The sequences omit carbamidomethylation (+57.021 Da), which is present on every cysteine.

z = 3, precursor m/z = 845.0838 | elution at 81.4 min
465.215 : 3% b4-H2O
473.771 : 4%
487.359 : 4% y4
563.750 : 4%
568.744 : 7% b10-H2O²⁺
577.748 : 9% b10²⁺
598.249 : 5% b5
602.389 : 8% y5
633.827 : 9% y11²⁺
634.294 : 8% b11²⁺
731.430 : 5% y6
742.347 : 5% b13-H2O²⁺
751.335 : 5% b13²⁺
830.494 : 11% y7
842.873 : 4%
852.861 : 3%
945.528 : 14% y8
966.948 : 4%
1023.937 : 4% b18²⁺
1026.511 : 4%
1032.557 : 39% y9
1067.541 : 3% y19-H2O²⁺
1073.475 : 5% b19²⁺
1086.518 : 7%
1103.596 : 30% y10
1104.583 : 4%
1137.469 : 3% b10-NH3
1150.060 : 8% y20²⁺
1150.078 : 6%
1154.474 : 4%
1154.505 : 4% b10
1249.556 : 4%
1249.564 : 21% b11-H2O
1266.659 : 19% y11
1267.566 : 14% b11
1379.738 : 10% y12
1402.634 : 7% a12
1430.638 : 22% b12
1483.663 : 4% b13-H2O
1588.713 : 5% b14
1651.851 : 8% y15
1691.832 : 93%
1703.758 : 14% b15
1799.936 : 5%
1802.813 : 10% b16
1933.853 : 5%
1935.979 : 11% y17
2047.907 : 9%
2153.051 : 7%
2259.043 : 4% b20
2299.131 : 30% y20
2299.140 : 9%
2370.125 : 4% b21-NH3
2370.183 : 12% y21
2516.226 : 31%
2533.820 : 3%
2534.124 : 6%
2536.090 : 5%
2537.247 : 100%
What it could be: {"YAFTDHFNASLYASDVEDVLKK": 0.99}
Molecular formula: C116H169N27O37
Theoretical neutral mass: 2532.2173 Da
Mass error: +4.9 ppm
Matched intensity: 55%
Order taken from the database: F3-D5, H6-F7, N8-S10

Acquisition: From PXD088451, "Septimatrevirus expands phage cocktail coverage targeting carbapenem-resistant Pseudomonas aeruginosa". Septimatrevirus and Pbunavirus phages were isolated and characterized for host range against carbapenem-resistant Pseudomonas aeruginosa, cytotoxicity and cocktail stability. Proteomics was used to characterize a purified phage preparation (virion proteins); a single run is deposited. The enzyme used for digestion was trypsin. Source instrument: timsTOF HT.